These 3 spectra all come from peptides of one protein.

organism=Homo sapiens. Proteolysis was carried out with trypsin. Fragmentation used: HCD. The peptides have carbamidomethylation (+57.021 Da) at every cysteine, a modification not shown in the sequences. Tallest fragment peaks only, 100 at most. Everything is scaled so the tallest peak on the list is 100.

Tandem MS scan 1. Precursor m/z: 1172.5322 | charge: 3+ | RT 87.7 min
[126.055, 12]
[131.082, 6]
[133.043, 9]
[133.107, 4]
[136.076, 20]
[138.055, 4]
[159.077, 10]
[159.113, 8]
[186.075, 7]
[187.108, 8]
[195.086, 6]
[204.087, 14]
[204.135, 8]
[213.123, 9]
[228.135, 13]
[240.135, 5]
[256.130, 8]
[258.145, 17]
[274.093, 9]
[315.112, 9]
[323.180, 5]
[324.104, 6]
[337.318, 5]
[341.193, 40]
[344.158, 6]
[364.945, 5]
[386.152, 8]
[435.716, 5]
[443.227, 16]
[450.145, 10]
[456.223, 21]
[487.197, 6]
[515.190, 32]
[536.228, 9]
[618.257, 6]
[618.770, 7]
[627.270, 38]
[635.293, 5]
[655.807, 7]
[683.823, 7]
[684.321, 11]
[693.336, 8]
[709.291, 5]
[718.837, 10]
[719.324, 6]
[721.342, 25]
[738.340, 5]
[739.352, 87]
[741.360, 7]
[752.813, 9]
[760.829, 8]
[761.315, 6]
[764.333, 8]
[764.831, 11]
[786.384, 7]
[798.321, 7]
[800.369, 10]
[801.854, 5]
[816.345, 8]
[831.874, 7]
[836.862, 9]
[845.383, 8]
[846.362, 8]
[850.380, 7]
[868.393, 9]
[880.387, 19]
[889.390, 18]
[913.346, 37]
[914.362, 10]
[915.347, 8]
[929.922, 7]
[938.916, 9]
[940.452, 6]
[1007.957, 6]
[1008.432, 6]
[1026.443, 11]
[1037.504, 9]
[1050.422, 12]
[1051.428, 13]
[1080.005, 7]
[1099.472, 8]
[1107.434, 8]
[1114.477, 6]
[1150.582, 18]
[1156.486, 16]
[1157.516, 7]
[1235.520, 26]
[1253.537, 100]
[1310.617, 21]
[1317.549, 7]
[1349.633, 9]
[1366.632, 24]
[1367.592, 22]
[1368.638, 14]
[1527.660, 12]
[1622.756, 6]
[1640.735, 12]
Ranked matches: {"SAVQGPPERDLCGCYSVSSVLPGCAEPWN[Deamidated]HGK": "very high"}
Peak identities: [(1253.537, "y11"), (739.352, "y6"), (341.193, "y3"), (627.270, "y11²⁺"), (515.190, "int(PGCAE)"), (1235.520, "y11-H2O"), (1366.632, "y12"), (1310.617, "b12"), (456.223, "y4"), (136.076, "immonium Y"), (880.387, "b16-H2O²⁺"), (1150.582, "b11"), (889.390, "b16²⁺"), (258.145, "b3"), (443.227, "b5"), (1156.486, "y10"), (228.135, "int(VQ)"), (1527.660, "b14"), (684.321, "b13²⁺"), (764.831, "b14²⁺ 13C"), (159.077, "b2"), (536.228, "int(PWN[Deamidated]H)"), (836.862, "b15-H2O²⁺"), (315.112, "int(PGC)"), (868.393, "y7"), (1037.504, "b10"), (1349.633, "b13-H2O"), (133.043, "immonium C(cam)"), (938.916, "b17²⁺"), (204.135, "y2"), (1099.472, "y9"), (386.152, "int(PGCA)"), (187.108, "y2-NH3"), (764.333, "b14²⁺"), (850.380, "y7-H2O"), (929.922, "b17-H2O²⁺"), (683.823, "y12²⁺"), (655.807, "b12²⁺"), (618.770, "y11-NH3²⁺"), (1622.756, "y15-NH3"), (131.082, "a2"), (618.257, "y11-H2O²⁺"), (195.086, "int(HG)"), (324.104, "int(CY)"), (240.135, "b3-H2O")]

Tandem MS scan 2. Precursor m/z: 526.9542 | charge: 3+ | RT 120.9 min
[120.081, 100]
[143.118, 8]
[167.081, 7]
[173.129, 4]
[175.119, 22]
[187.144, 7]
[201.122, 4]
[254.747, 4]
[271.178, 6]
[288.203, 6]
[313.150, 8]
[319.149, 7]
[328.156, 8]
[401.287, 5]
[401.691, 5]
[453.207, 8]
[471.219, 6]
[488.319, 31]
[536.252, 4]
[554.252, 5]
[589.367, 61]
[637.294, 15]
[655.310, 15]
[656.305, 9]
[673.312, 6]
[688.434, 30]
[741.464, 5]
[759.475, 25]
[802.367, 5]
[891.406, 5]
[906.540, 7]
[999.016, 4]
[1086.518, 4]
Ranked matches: {"PSQGTTTFAVTSILR": "very high"}
Peak identities: [(120.081, "immonium F"), (589.367, "y5"), (488.319, "y4"), (688.434, "y6"), (759.475, "y7"), (175.119, "y1"), (655.310, "b7-H2O"), (313.150, "b3"), (453.207, "b5-H2O"), (167.081, "b2-H2O"), (906.540, "y8"), (471.219, "b5"), (271.178, "y2-NH3"), (288.203, "y2"), (673.312, "b7"), (741.464, "y7-H2O"), (554.252, "b6-H2O"), (802.367, "b8-H2O"), (401.287, "y3"), (173.129, "int(VT-CO)"), (201.122, "int(VT)")]

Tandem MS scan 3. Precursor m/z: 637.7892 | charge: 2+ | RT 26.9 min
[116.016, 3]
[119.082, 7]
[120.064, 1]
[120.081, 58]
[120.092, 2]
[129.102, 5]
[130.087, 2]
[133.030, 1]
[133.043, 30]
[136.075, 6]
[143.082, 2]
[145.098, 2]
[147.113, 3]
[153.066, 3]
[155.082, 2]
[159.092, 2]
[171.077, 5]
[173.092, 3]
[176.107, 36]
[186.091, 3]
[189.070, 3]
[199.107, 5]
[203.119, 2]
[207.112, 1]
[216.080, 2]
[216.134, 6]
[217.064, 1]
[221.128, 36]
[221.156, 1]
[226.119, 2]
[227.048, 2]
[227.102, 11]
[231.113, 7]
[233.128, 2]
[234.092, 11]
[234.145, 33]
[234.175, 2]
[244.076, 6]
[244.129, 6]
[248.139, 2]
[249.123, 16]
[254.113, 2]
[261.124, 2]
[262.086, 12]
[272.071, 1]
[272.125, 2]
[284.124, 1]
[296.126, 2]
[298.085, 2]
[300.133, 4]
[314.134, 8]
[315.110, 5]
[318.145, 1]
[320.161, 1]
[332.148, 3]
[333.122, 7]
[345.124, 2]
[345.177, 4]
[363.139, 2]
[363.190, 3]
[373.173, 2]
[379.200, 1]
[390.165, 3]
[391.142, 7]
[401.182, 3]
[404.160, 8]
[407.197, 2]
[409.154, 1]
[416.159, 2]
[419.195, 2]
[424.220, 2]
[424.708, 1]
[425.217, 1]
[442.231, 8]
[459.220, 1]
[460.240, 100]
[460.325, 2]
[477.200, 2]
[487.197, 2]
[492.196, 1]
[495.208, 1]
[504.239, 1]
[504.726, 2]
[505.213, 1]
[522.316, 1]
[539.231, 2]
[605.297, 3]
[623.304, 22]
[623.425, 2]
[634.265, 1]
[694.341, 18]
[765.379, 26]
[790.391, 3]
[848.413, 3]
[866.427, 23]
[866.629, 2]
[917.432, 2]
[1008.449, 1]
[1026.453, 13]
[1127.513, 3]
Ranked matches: {"FTCTAAYPESK": "very high"}
Peak identities: [(460.240, "y4"), (120.081, "immonium F"), (221.128, "a2"), (234.145, "y2"), (133.043, "immonium C(cam)"), (765.379, "y7"), (866.427, "y8"), (623.304, "y5"), (694.341, "y6"), (249.123, "b2"), (1026.453, "y9"), (262.086, "int(TC)"), (234.092, "int(TC-CO)"), (227.102, "int(PE)"), (314.134, "int(PES)"), (442.231, "y4-H2O"), (404.160, "int(CTAA)"), (333.122, "int(CTA)"), (391.142, "b3-H2O"), (231.113, "b2-H2O"), (244.076, "int(TC-H2O)"), (216.134, "y2-H2O"), (136.075, "immonium Y"), (244.129, "int(TAA)"), (315.110, "int(CTA-H2O)"), (129.102, "y1-H2O"), (199.107, "int(PE-CO)"), (345.177, "y3-H2O"), (147.113, "y1"), (605.297, "y5-H2O"), (173.092, "int(TA)"), (363.190, "y3"), (390.165, "int(YPE)"), (1127.513, "y10"), (848.413, "y8-H2O"), (261.124, "int(YP)"), (130.087, "y1-NH3"), (477.200, "int(YPES)"), (143.082, "int(AA)"), (155.082, "int(TA-H2O)"), (296.126, "int(PES-H2O)"), (504.726, "y9-H2O²⁺"), (233.128, "int(YP-CO)"), (145.098, "int(TA-CO)"), (226.119, "int(TAA-H2O)"), (409.154, "b3"), (492.196, "b4-H2O"), (424.708, "y8-H2O²⁺"), (634.265, "b6-H2O"), (1008.449, "y9-H2O")]

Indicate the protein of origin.
Immunoglobulin heavy constant alpha 1 (IGHA1, P01876).

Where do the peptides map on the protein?
SAVQGPPERDLCGCYSVSSVLPGCAEPWNHGK (169-200), FTCTAAYPESK (202-212), PSQGTTTFAVTSILR (285-299).

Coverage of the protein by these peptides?
Together they cover 58 out of 398 residues (15%).